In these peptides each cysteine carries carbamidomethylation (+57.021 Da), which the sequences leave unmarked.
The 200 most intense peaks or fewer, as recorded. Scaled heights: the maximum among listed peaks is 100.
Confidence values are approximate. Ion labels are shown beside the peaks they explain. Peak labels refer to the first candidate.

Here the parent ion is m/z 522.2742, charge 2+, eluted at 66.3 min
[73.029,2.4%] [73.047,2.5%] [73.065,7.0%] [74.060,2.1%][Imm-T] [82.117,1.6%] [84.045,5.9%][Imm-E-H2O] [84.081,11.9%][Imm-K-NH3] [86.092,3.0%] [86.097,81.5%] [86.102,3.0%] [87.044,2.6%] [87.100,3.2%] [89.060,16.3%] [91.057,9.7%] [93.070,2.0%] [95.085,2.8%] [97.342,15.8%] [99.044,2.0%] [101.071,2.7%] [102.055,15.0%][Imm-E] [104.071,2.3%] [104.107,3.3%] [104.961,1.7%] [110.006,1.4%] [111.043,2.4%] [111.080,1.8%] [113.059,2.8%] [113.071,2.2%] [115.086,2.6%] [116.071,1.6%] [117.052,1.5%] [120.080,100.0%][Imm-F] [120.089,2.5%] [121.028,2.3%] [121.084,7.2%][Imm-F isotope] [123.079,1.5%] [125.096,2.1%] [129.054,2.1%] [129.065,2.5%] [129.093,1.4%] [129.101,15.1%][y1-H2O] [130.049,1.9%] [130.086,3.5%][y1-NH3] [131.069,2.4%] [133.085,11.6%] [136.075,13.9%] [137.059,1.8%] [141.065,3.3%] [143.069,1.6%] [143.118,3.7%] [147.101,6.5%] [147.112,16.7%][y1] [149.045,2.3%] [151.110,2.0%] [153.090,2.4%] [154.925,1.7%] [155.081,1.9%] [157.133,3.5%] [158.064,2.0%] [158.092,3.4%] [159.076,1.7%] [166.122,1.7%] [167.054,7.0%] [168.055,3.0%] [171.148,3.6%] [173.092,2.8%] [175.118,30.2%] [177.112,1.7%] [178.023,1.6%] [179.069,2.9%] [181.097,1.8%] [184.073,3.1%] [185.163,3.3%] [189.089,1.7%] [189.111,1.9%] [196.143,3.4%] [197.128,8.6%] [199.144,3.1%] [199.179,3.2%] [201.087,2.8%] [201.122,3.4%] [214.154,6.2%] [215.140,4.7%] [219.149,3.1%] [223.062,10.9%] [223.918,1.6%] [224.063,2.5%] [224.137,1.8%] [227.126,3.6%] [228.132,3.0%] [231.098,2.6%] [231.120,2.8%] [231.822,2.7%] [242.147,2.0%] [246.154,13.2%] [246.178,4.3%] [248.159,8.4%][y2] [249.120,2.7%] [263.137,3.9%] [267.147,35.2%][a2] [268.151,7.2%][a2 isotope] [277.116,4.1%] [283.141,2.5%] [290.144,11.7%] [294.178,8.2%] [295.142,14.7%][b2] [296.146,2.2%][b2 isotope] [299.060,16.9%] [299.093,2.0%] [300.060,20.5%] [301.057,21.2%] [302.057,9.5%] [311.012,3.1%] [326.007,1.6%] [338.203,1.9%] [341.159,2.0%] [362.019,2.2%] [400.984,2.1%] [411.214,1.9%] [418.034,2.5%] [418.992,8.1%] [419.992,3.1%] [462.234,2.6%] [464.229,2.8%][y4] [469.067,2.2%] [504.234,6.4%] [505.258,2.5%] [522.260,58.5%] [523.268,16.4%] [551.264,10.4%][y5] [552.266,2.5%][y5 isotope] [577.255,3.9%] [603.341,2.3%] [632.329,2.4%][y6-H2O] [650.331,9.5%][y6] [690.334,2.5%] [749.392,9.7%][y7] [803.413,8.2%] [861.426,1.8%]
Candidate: FFVVSSETK (99%)
PTMs: none
Molecular formula: C49H74N10O15
Precursor error: +0.3 ppm
Organism: Sus scrofa
Order not shown by the fragments: S6-E7

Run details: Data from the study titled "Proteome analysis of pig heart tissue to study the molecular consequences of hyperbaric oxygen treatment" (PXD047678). Sample organism: Sus scrofa domesticus. Sample conditions: material: heart tissue (left ventricle); treatment: control (normobaric ventilation); extract: Triton X-100 insoluble pellet (myofilaments). The sample was digested using trypsin. For these measurements the instrument was Q Exactive and fragmentation was done by HCD.